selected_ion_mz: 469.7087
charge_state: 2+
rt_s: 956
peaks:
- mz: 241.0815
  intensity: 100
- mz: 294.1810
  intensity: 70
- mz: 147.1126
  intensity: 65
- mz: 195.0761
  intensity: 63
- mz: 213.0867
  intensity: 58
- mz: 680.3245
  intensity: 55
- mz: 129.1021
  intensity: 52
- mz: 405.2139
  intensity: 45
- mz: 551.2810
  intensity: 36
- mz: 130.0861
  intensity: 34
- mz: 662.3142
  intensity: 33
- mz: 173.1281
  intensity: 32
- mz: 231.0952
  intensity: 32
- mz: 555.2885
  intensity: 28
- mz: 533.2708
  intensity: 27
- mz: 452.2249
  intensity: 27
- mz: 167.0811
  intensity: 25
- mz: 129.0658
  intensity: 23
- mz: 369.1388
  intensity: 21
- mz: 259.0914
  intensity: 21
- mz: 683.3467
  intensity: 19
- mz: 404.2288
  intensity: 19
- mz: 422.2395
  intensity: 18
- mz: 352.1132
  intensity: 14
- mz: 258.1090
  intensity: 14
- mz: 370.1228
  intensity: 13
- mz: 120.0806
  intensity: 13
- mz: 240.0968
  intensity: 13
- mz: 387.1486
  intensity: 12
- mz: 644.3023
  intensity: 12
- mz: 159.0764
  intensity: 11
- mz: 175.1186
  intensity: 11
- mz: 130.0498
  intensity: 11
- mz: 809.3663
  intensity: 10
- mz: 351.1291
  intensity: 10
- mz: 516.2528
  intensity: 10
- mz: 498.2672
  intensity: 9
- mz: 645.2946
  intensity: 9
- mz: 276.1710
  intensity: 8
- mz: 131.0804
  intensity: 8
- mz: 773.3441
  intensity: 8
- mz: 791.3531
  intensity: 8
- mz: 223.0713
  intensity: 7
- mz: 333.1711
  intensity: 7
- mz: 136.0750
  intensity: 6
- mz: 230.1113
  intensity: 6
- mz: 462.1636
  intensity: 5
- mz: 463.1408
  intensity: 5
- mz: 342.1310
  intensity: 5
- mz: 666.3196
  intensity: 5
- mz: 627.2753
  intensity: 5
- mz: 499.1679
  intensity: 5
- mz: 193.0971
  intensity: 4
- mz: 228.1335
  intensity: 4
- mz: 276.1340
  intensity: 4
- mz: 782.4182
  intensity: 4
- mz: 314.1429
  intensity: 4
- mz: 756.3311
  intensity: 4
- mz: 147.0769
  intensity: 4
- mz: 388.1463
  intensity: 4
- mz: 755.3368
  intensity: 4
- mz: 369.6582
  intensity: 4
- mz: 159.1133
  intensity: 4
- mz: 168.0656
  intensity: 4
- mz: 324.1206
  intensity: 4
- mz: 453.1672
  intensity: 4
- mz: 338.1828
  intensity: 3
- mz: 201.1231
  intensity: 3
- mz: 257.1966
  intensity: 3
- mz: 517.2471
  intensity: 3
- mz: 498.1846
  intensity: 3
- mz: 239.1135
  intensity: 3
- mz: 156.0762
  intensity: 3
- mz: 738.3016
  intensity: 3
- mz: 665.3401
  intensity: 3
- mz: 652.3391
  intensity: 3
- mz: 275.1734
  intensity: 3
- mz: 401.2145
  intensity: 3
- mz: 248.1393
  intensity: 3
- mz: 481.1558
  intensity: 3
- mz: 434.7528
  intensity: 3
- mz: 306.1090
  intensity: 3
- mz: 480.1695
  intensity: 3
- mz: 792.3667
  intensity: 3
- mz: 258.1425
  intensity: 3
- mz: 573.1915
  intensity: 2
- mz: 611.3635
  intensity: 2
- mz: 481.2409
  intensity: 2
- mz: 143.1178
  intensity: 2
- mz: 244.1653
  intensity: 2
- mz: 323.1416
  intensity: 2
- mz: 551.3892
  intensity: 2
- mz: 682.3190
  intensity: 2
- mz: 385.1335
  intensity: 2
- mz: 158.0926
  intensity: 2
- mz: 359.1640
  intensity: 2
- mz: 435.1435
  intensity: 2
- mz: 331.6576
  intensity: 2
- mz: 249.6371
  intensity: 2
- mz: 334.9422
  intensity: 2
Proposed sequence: EEEEQFK
Conf.: 99%
Modifications: none; Elemental formula: C40H59N9O17; Calculated mass: 937.4029 Da; Backbone bonds with an ion: 6 of 6; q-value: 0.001; Protein match: Propionyl CoA carboxylase beta subunit (lpg1827, Q5ZUH1); Residues: 472-478; Stretches of unproven order: none
What each peak is: 120.0806: imm. F, 129.1021: y1-H2O+, 130.0861: y1-NH3+, 147.1126: y1+, 230.1113: internal EQ-CO, 231.0952: a2+, 240.0968: internal EQ-H2O, 241.0815: b2-H2O+, 248.1393: internal QF-CO, 258.1090: internal EQ, 259.0914: b2+, 276.1340: internal QF, 276.1710: y2-H2O+, 294.1810: y2+, 331.6576: y5-H2O++, 369.1388: internal EEQ-H2O, 370.1228: b3-H2O+, 387.1486: internal EEQ, 404.2288: y3-H2O+, 405.2139: y3-NH3+, 422.2395: y3+, 499.1679: b4-H2O+, 533.2708: y4-H2O+, 551.2810: y4+, 662.3142: y5-H2O+, 680.3245: y5+, 791.3531: y6-H2O+, 809.3663: y6+

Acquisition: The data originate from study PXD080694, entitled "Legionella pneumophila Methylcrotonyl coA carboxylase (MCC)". The study covers Legionella pneumophila subsp. pneumophila and Legionella pneumophila subsp. pneumophila str. Philadelphia 1. Experimental condition: strain: Philadelphia 1 (ATCC 33152); extract: StrepXT affinity purification, SDS-PAGE gel band. Protease for the digest: trypsin. MS/MS acquired on Orbitrap Exploris 240.